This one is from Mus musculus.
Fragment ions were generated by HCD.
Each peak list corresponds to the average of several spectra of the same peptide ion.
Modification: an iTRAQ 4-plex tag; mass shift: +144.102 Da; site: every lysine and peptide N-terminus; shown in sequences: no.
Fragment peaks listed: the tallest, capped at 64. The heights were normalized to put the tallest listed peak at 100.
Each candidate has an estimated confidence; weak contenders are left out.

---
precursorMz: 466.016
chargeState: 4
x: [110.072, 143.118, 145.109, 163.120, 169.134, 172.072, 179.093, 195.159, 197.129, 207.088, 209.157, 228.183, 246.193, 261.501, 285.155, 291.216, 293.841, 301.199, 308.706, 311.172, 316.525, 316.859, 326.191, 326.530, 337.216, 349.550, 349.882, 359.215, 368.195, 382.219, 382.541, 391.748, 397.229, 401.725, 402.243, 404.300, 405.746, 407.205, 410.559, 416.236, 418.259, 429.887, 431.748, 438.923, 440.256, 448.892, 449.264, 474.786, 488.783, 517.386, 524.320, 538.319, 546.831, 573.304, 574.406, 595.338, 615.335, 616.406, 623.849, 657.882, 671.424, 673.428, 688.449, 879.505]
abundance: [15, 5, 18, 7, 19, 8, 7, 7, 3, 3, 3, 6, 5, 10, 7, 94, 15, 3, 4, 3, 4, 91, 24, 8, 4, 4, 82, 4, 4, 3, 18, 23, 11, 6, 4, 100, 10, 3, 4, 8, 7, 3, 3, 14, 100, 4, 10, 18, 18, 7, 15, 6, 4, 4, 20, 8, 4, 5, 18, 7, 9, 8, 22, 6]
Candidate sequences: {"KAQGHS[+79.9663]PVNGLLK": "very high"}
Elemental formula: C71[13C]9H138N22[15N]3O23P
Calculated monoisotopic mass: 1860.0348 Da
Protein match: Cyclin-L2 (Ccnl2, Q9JJA7)
Location: 361-373
Taxon: Mus musculus
Peaks accounted for: 110.072: imm. H | 145.109: cleaved tag | 169.134: internal-PV-CO | 172.072: internal-NG | 197.129: internal-PV | 209.157: b1++ | 285.155: internal-NGL | 291.216: y1+ | 308.706: b3++ | 311.172: internal-PVN | 337.216: b4++ | 368.195: internal-PVNG | 397.229: b5-NH3++ | 404.300: y2+ | 405.746: b5++ | 429.887: b9+++ | 440.256: b6-H3PO4++ | 448.892: b10+++ | 488.783: b7-H3PO4++ | 517.386: y3+ | 538.319: b8-H3PO4++ | 574.406: y4+ | 595.338: b9-H3PO4++ | 616.406: b3+ | 623.849: b10-H3PO4++ | 671.424: y5-NH3+ | 673.428: b4+ | 688.449: y5+ | 879.505: b6-H3PO4+